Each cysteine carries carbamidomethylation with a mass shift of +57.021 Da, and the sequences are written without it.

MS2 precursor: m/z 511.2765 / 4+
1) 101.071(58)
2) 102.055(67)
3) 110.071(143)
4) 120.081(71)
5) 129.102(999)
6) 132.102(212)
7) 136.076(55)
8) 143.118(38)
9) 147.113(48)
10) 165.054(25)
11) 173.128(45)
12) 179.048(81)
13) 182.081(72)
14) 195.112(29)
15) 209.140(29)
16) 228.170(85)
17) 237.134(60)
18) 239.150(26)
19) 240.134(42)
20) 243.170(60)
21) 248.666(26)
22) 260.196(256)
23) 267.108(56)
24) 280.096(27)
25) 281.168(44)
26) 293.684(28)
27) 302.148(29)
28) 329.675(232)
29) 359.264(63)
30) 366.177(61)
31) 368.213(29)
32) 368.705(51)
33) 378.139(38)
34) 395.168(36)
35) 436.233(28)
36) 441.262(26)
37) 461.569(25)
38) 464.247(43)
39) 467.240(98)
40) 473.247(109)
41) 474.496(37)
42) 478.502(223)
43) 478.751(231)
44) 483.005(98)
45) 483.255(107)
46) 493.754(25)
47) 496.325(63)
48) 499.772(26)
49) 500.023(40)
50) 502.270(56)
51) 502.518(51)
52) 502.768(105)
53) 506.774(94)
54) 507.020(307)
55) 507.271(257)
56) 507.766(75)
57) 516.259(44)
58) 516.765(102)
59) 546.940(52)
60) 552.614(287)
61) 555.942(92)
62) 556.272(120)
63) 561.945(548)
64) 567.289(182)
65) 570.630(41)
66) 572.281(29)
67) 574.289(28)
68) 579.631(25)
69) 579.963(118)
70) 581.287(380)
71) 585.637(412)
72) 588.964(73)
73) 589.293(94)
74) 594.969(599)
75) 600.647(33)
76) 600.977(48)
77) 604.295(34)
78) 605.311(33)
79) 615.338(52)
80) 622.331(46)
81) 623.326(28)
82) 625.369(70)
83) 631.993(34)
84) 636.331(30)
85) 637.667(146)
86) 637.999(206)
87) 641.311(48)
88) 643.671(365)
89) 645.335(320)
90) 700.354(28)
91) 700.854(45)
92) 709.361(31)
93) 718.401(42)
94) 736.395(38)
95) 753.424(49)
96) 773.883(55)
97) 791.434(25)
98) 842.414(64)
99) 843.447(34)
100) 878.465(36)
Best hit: VRMRDLSSSEKQEHVKL (99%)
Modifications: none; Molecular formula: C85H148N28O28S; Monoisotopic mass: 2041.0739 Da; Precursor error: +1.5 ppm; Backbone bonds with an ion: 11 of 16; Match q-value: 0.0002; Protein: Dynactin subunit 1 (DCTN1, Q14203); Taxon: Homo sapiens
Interpreted peaks: 101.07: imm Q, 102.06: imm E, 110.07: imm H, 120.08: b2-NH3++, 132.10: y1+, 209.14: int. HV-CO, 228.17: int. VK, 237.13: int. HV, 239.15: b2-NH3+, 243.17: y2-NH3+, 248.67: y4++, 260.20: y2+, 267.11: int. EH, 329.68: b5++, 359.26: y3+, 366.18: int. EHV, 368.21: y6-H2O++, 368.71: y6-NH3++, 395.17: int. QEH, 441.26: y7++, 464.25: b8-H2O++, 473.25: b8++, 496.33: y4+, 506.77: p-H2O++++, 507.02: p-NH3++++, 507.27: p-NH3++++ M+1, 516.26: b13+++, 516.77: b9++, 561.95: b14+++, 572.28: b10-H2O++, 581.29: b10++, 594.97: b15+++, 625.37: y5+, 636.33: y11++, 637.67: b16+++, 638.00: b16+++ M+1, 641.31: b5-NH3+, 645.34: b11++, 700.35: b12-H2O++, 700.85: b12-NH3++, 709.36: b12++, 736.40: y6-NH3+, 753.42: y6+, 773.88: b13++, 842.41: b14++

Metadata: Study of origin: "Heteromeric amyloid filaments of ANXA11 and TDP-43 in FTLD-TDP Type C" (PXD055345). The sample under study is from Homo sapiens. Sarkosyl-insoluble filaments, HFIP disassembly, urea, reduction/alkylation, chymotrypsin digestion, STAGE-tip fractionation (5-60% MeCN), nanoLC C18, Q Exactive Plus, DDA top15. Proteins were proteolysed with chymotrypsin. These are HCD spectra acquired on Q Exactive Plus.